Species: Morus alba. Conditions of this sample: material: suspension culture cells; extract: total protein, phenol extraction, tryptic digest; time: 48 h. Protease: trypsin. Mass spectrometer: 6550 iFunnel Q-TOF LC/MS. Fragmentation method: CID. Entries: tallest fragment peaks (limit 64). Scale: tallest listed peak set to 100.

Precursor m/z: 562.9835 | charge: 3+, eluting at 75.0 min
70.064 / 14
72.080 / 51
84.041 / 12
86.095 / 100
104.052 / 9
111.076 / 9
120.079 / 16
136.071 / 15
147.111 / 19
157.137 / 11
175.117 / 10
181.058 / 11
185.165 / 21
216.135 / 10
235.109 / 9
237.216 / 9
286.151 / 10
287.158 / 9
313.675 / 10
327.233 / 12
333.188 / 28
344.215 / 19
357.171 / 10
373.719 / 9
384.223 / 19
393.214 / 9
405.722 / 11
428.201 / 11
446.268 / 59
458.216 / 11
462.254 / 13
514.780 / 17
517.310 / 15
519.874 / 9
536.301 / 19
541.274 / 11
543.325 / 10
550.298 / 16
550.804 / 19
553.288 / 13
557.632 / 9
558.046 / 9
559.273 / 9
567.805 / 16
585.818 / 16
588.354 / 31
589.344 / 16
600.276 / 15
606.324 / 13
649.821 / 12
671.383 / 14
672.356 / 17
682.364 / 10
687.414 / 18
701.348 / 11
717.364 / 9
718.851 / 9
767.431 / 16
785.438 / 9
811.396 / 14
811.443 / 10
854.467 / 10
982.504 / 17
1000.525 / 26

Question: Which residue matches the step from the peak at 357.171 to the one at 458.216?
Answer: A difference of 101.045 is observed; it matches threonine (T), residue mass 101.048.

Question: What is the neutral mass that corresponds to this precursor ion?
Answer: The expression (m/z − 1.00728) × 3 evaluates to 1685.929 Da.

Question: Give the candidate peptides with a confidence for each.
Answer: LGGETLTISQVAAIASR
Estimated confidence: 0.99

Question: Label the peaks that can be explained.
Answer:
ion	m/z
V immonium	72.08
L/I immonium	86.10
y1	175.12
y3	333.19
y7^2+	344.22
b4	357.17
y4	446.27
b5	458.22
y5	517.31
b6-18	553.29
y6	588.35
b7	672.36
y7	687.41
b8-18	767.43
b8	785.44
b9-18	854.47
b10-18	982.50
b10	1000.53

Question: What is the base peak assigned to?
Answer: m/z 86.095: L/I immonium, the immonium ion of leucine or isoleucine.

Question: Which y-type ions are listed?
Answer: y1, y3, y4, y5, y6 and y7.

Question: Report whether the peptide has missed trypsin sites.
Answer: Zero missed sites.